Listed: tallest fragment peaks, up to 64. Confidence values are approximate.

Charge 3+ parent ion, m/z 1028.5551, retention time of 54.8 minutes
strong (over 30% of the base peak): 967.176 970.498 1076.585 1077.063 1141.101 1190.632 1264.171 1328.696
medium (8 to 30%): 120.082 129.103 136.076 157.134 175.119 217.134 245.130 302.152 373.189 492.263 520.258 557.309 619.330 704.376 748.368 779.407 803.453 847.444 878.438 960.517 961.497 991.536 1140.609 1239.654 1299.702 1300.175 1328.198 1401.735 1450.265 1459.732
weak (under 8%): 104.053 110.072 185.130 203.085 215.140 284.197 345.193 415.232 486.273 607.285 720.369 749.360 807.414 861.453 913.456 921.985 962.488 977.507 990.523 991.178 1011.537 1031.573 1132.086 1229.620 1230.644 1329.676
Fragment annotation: 175.119: y1 +R; 779.407: y13^2; 921.985: y16^2 +GVE; 970.498: y17^2 +P; 1076.585: y19^2 +VL; 1141.101: y20^2 +E; 1190.632: y21^2 +V; 1264.171: y22^2 +F; 1299.702: y23^2 +A; 1328.198: y24^2 +G; 1401.735: y25^2 +F; 1450.265: y26^2 +P; 967.176: y26^3; 185.130: b2 +LA; 486.273: b5 +PFG; 557.309: b6 +A; 704.376: b7 +F; 803.453: b8 +V; 1031.573: b10 +EV; 913.456: y16-NH3^2; 961.497: y17-H2O^2; 1132.086: y20-H2O^2; 157.134: a2; 217.134: PF-CO internal; 245.130: PF internal; 302.152: PFG internal; 373.189: APFG internal; 520.258: PFGAF internal; 619.330: PFGAFV internal; 104.053: Imm-M; 110.072: Imm-H; 120.082: Imm-F; 1328.696: y24^2+i
Hits:
#1 LAPFGAFVEVLPGVEGLVHVSEMSWTRR, probability 90%
Bonds covered: 13 of 27 | Species: Nitratidesulfovibrio vulgaris | Precursor neutral mass: 3082.643 Da | Stretches of unproven order: L1-A2, G13-E15, G16-R27

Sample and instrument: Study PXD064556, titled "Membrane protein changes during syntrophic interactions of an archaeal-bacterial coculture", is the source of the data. Species listed for the study: Nitratidesulfovibrio vulgaris str. Hildenborough and Methanococcus maripaludis S2. Recorded for this sample: material: whole cells; medium: CCMA medium, anaerobic, 37 °C; time: stationary phase. The digestion used trypsin. The fragmentation method was HCD, and the measurements were made on Orbitrap Exploris 480.